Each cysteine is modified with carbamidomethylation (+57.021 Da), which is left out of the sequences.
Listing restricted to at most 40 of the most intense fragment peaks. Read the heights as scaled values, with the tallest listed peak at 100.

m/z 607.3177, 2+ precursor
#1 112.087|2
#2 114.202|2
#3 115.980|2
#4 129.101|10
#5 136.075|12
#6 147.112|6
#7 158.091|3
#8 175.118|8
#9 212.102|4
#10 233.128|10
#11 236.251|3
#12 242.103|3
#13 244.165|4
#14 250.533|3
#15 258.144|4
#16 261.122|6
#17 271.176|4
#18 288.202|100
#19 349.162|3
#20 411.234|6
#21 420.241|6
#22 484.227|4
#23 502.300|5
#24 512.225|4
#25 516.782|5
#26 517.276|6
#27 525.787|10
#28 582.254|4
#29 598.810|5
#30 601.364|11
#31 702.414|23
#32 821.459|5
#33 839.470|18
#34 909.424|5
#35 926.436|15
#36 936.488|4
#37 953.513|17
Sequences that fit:
  YPNHTVVDLR (99%)
Formula: C54H84N16O16
Theoretical neutral mass: 1212.6251 Da
Explained intensity: 87%
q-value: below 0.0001
Protein match: Hydroxymethylbilane synthase (Fjoh_0944, A5FLE5)
Location: 135-144
Taxon: Flavobacterium johnsoniae
Observed mass: 1212.621 Da
Labelled peaks: 175.118: y1; 288.202: y2; 502.300: y4; 601.364: y5; 702.414: y6; 839.470: y7; 420.241: y7²⁺; 953.513: y8; 525.787: y9²⁺; 261.122: b2; 512.225: b4; 926.436: b8; 158.091: y1-NH3; 271.176: y2-NH3; 821.459: y7-H2O; 411.234: y7-H2O²⁺; 936.488: y8-NH3; 516.782: y9-H2O²⁺; 517.276: y9-NH3²⁺; 233.128: a2; 484.227: a4; 598.810: prec-NH3²⁺; 212.102: internal PN; 349.162: internal PNH; 112.087: imm. R-NH3; 136.075: imm. Y

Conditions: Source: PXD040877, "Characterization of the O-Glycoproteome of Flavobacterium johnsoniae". Source organism: Flavobacterium johnsoniae UW101. Conditions of this sample: strain: UW101; extract: SDS-PAGE gel bands, trypsin digest. Proteins were cut into peptides with trypsin. Mass spectrometer: Orbitrap Fusion Lumos.